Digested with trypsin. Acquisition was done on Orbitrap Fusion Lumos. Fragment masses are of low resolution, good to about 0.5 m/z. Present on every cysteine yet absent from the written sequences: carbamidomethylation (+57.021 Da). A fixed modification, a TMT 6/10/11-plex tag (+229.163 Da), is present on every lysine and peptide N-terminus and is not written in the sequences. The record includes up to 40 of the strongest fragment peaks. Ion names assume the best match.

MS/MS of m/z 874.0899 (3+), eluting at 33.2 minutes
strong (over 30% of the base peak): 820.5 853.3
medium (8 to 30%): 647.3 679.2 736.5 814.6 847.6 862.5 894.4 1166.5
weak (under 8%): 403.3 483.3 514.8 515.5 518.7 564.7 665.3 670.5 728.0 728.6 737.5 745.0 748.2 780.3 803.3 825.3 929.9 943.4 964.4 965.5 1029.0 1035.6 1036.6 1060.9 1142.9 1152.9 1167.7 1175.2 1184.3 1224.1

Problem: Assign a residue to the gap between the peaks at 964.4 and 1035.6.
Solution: Difference 71.2, in line with alanine (A) (residue mass 71.0).

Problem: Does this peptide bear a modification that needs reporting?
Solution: Yes, it bears oxidation on M1 and phosphorylation on S6.

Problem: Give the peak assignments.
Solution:
  403.3 y3 +LDR
  665.3 y5 +FD
  736.5 y6 +A
  964.4 y8 +LD
  1035.6 y9 +A
  1166.5 y10 +M
  748.2 y13++ +VND
  670.5 b8++
  728.0 b9++ +D
  647.3 y5-H2O
  814.6 b3-NH3
  514.8 b6-H3PO4++
  564.7 b7-H3PO4++
  679.2 b9-H3PO4++
  780.3 b11-H3PO4++
  894.4 b13-H3PO4++
  929.9 b14-H3PO4++
  1060.9 b16-H3PO4++
  737.5 y6 M+1
  965.5 y8 M+1
  1036.6 y9 M+1

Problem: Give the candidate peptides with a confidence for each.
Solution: M[Oxidation]KPAGS[Phospho]VNDMALDAFDLDR
Match confidence: confident, 99%

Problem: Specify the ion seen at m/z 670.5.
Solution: The peak at m/z 670.5 is assigned to b8++, which represents the first 8 residues (MKPAGSVN), charge 2+.

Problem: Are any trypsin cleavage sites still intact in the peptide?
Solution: Count: 0.